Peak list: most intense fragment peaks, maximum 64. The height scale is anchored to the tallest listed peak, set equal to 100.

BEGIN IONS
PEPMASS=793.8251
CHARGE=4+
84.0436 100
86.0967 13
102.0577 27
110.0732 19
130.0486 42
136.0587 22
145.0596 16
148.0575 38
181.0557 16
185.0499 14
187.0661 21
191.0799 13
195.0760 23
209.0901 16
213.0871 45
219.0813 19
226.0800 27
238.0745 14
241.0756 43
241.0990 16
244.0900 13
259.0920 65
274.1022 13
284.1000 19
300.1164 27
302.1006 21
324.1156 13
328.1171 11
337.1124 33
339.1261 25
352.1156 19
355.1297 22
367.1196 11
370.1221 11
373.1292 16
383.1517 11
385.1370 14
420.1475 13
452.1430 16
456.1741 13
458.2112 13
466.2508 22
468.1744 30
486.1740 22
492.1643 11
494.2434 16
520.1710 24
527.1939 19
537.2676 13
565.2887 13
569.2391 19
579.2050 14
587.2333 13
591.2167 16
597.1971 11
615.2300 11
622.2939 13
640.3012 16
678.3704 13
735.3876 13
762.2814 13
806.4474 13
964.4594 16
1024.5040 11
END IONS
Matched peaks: 148.0575 y1 | 762.2814 y7 | 302.1006 b3 | 373.1292 b4 | 520.1710 b5 | 591.2167 b6 | 130.0486 y1-H2O | 259.0920 y2-H2O | 355.1297 b4-H2O | 456.1741 b5-CH4SO | 145.0596 a2 | 274.1022 a3 | 615.2300 int PDSGEE | 84.0436 immonium E-H2O | 86.0967 immonium L/I | 110.0732 immonium H
Best candidate: DGEAM(ox)ALENHLQLNDENEENQPDSGEEE (prob. 60%); else something else (prob. 40%)

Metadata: Source organism: Klebsiella pneumoniae. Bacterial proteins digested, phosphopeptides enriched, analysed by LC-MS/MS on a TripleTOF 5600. Sample conditions: extract: phosphopeptide enrichment. Proteolytic enzyme: trypsin. Source instrument: TripleTOF 5600.